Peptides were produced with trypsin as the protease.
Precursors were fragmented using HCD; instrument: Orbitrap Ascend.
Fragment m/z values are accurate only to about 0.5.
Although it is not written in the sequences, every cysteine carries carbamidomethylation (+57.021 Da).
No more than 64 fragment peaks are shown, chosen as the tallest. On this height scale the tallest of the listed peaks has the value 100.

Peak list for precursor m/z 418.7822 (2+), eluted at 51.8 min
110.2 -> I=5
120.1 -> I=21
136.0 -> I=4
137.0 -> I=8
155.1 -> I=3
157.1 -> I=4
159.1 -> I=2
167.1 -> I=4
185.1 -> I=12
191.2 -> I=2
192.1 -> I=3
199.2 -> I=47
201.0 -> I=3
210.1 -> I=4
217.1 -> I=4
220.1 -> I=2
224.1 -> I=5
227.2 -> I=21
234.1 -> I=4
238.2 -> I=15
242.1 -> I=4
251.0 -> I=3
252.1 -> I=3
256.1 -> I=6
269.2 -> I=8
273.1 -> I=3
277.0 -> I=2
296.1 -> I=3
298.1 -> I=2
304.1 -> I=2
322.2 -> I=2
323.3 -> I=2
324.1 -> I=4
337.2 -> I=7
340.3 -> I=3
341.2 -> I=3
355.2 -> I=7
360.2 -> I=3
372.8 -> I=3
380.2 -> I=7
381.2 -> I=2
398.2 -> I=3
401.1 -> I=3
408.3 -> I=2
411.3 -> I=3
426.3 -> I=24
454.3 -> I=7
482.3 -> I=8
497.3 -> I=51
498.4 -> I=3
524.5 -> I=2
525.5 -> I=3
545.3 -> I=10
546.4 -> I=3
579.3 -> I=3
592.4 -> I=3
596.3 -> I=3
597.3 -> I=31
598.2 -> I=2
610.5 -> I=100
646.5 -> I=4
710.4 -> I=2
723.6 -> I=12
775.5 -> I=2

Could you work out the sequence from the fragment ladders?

Precursor neutral mass is 835.550 Da (m/z 418.7822, charge state 2+).

Beginning at water plus a proton (19.018), read the y ions from the C-terminus:
y 185.1: +166.1 = a gap that this step does not resolve
y 242.1: +57.0 = G
y 355.2: +113.1 = L/I
y 426.3: +71.1 = A
y 497.3: +71.0 = A
y 610.5: +113.2 = L/I
y 723.6: +113.1 = L/I
Remainder from the last y ion to MH+: 113.0 = L/I

Stepping through the b ions from the N-terminus, beginning from a proton (1.007):
b2 227.2: +226.2 = a gap that could be E + P, or L/I + L/I
b3 340.3: +113.1 = L/I
b4 411.3: +71.0 = A
b5 482.3: +71.0 = A
Step from the last b ion to MH+ less water: 336.2 = a gap that this step does not resolve

Result: LLLAALG<166.1>, incomplete where a mass is shown. Any L could be I.

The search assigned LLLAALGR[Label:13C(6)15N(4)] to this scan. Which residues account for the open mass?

166.1: R[Label:13C(6)15N(4)], 166.109 by calculation
Peptide mass: 835.552 Da (calculated).

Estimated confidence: firm
Fragment assignments:
ion	m/z
y6+	610.5
y5+	497.3
a2+	199.2
y4+	426.3
b2+	227.2
y1+	185.1
y7+	723.6
b5+	482.3
y3-H2O+	337.2
y3+	355.2
y2-H2O+	224.1
y2+	242.1
y1-H2O+	167.1
b4+	411.3
y5+ isotope	498.4
b3+	340.3
b3-H2O+	322.2